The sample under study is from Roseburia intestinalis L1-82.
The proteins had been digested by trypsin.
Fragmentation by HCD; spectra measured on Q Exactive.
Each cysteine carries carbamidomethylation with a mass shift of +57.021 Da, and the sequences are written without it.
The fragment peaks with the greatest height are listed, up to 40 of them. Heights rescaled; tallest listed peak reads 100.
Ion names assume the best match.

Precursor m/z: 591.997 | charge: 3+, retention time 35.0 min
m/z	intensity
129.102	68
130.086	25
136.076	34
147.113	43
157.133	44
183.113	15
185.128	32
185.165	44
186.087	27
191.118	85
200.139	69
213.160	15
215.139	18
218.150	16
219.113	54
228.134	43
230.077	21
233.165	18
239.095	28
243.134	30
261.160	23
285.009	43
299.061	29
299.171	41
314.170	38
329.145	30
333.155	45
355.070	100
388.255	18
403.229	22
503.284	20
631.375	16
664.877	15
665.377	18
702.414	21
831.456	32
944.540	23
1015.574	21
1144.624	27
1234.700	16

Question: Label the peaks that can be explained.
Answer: y1 +K = 147.11, y3 +IQ = 388.26, y4 +D = 503.28, y5 +K = 631.38, y6 +A = 702.41, y7 +E = 831.46, y8 +I = 944.54, y9 +A = 1015.57, y10 +E = 1144.62, y12(2+) +AI = 664.88, b2 +FA = 219.11, b3 +N = 333.16, y1-H2O = 129.10, y1-NH3 = 130.09, a2 = 191.12, int(ANI) = 299.17, int(AIE) = 314.17, y12(2+) iso1 = 665.38

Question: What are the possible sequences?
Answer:
1. FANIAIEAIEAKDIQK (0.99)

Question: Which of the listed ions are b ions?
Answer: b2 and b3.

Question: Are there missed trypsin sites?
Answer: Cleavage was missed after K12, for a total of 1.

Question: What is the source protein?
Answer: Flagellar secretion chaperone FliS (fliS, C7GBH4), residues 34 to 49.